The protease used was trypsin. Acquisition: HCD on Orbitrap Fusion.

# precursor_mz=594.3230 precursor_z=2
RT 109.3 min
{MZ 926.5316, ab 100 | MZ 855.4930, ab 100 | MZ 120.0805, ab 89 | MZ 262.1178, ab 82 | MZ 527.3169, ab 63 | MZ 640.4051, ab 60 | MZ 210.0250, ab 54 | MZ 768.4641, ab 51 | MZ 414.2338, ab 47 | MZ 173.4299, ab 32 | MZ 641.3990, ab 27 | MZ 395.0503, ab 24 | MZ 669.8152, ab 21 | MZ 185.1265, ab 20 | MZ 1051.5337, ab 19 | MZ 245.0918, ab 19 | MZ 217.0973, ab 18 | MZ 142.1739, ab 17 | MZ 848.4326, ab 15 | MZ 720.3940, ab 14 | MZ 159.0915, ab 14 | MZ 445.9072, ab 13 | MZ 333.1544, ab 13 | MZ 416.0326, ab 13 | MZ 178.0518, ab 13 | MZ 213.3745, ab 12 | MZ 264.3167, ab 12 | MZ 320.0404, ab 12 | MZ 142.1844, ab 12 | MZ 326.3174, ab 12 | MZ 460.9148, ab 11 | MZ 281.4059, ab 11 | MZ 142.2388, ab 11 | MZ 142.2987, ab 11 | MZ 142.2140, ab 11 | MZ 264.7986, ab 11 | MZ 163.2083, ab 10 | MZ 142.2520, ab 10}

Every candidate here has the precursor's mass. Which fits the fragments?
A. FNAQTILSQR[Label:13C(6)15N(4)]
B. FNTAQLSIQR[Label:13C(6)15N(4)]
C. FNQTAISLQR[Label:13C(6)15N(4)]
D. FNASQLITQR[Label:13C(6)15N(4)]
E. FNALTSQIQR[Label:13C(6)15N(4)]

FNASQLITQR[Label:13C(6)15N(4)], option D. Matched b and y ions per candidate: 5 for A, 3 for B, 3 for C, 9 for D and 5 for E.

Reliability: 0.99
Peak identities: 120.08 immonium F; 185.13 y1; 245.09 b2-NH3; 262.12 b2; 333.15 b3; 414.23 y3; 527.32 y4; 640.41 y5; 768.46 y6; 855.49 y7; 926.53 y8